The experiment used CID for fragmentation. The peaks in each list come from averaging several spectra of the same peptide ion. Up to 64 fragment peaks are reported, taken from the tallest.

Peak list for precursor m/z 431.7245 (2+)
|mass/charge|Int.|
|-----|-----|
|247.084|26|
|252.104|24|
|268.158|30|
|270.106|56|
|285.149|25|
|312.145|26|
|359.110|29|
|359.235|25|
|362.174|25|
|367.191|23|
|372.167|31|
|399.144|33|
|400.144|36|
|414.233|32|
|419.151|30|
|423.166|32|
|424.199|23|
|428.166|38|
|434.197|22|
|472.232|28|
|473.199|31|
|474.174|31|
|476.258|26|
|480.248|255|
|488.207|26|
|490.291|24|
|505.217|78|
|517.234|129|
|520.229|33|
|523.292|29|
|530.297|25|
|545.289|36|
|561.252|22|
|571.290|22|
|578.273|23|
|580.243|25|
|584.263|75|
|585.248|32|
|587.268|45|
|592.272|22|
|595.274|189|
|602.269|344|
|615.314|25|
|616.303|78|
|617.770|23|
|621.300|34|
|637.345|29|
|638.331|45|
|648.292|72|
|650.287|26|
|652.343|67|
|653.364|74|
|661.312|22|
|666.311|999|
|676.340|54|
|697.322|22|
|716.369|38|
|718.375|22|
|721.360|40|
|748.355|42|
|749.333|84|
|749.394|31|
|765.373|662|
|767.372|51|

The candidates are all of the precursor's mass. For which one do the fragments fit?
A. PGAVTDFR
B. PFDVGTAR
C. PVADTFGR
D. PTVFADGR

Result: C, PVADTFGR. Matched b and y ions stand at 2 for A, 1 for B, 5 for C and 1 for D.

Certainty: high, 98%
Fragment ions:
- 666.31: y6
- 765.37: y7
- 480.25: y4
- 595.27: y5
- 648.29: y6-H2O
- 748.36: y7-NH3
- 268.16: b3
- 362.17: y3-NH3